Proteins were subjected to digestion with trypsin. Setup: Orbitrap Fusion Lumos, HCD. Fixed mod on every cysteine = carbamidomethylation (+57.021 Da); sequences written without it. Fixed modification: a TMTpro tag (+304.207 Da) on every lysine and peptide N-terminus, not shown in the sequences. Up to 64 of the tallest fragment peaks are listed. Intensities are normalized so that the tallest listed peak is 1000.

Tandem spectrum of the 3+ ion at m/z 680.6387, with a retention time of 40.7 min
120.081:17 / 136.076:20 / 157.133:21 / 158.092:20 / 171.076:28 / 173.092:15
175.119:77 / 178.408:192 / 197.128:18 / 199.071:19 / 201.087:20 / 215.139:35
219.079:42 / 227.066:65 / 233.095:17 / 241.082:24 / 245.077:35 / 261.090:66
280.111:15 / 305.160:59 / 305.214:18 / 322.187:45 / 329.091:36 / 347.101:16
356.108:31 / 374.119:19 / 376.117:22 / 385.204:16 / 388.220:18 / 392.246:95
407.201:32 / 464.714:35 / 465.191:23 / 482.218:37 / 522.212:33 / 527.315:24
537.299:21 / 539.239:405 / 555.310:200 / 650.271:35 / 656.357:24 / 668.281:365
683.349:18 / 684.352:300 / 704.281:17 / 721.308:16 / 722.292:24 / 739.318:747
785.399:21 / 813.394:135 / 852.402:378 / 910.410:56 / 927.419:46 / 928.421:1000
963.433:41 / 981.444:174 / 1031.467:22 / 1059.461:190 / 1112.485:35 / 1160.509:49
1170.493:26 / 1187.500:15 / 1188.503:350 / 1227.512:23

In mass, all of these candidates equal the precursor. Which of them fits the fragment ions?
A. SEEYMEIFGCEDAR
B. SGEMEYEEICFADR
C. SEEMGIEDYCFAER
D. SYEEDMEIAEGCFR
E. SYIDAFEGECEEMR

Best fit: D
b and y ions matched in the spectrum: 4 for A, 4 for B, 2 for C, 17 for D and 3 for E.

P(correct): 99%
Peak annotations: [(120.081, "F immonium"), (136.076, "Y immonium"), (158.092, "y1-NH3"), (173.092, "internal AE-CO"), (175.119, "y1"), (201.087, "internal AE"), (227.066, "internal ED-H2O"), (233.095, "internal ME-CO"), (245.077, "internal ED"), (261.090, "internal ME"), (305.160, "y2-NH3"), (305.214, "tag ion"), (322.187, "y2"), (329.091, "internal EGC-H2O"), (347.101, "internal EGC"), (356.108, "internal EED-H2O"), (374.119, "internal EED"), (376.117, "internal EDM"), (392.246, "b1"), (465.191, "y3-NH3"), (482.218, "y3"), (522.212, "y4-NH3"), (527.315, "a2"), (537.299, "b2-H2O"), (539.239, "y4"), (555.310, "b2"), (650.271, "y5-H2O"), (656.357, "a3"), (668.281, "y5"), (684.352, "b3"), (721.308, "y6-H2O"), (722.292, "y6-NH3"), (739.318, "y6"), (785.399, "a4"), (813.394, "b4"), (852.402, "y7"), (910.410, "b5-H2O"), (928.421, "b5"), (963.433, "y8-H2O"), (981.444, "y8"), (1031.467, "a6"), (1059.461, "b6"), (1112.485, "y9"), (1160.509, "a7"), (1170.493, "b7-H2O"), (1188.503, "b7"), (1227.512, "y10")]